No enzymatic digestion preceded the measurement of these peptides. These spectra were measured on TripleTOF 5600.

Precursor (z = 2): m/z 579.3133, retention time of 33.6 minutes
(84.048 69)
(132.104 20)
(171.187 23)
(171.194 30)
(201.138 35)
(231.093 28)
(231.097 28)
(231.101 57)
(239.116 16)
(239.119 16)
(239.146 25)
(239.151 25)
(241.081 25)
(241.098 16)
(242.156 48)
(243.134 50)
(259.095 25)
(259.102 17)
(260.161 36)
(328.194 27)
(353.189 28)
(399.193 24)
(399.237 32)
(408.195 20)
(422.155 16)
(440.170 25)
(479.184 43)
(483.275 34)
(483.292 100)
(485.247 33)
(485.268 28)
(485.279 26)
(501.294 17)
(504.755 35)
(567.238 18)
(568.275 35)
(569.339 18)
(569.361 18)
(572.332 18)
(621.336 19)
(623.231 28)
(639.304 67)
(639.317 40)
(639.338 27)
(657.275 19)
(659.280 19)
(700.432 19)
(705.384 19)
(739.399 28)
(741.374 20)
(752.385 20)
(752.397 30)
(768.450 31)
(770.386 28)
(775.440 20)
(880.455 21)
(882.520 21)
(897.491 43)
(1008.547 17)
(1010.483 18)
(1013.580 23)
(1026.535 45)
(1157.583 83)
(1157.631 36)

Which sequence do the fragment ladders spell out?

Charge 2+ and m/z 579.3133 put the neutral mass of the precursor at 1156.612 Da.

y ions, from the C-terminus, starting at water plus a proton (19.018):
y1 132.104: +113.086 = L/I
y2 260.161: +128.057 = Q
y4 501.294: +241.133 = possibly L/I + Q
y5 572.332: +71.038 = A
y6 700.432: +128.100 = K
Beyond the last y ion, up to the whole peptide (MH+): 457.19 = unidentified residues

The b series goes from the N-terminus, and its starting value is a proton (1.007):
b2 259.095: +258.088 = possibly E + E
b? 1026.535: +767.440 = unidentified residues
From the last b ion to the whole peptide (MH+ - H2O): 113.07 = L/I

Given the precursor mass, the b ion at 259.095 and the y ion at 700.432 break bonds that are 199.10 apart: possibly A + Q

What the steps support is [258.088][199.10]KA[241.133]QL; they leave the rest open. Any L could be I.

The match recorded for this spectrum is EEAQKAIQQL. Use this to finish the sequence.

258.088: EE, 258.085 by calculation
199.10: AQ, 199.096 by calculation
241.133: IQ, 241.143 by calculation
The peptide's calculated mass is 1156.609 Da.

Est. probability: 99%
Fragment assignments: 132.10 y1, 231.10 a2, 241.08 b2-H2O, 243.13 y2-NH3, 259.10 b2, 260.16 y2, 399.24 int AQKA, 440.17 b4-H2O, 483.29 y4-H2O, 501.29 y4, 504.76 b9-H2O²⁺, 568.28 b5-H2O, 572.33 y5, 639.30 b6-H2O, 700.43 y6, 752.40 b7-H2O, 880.46 b8-H2O, 882.52 y8-NH3, 1026.54 b9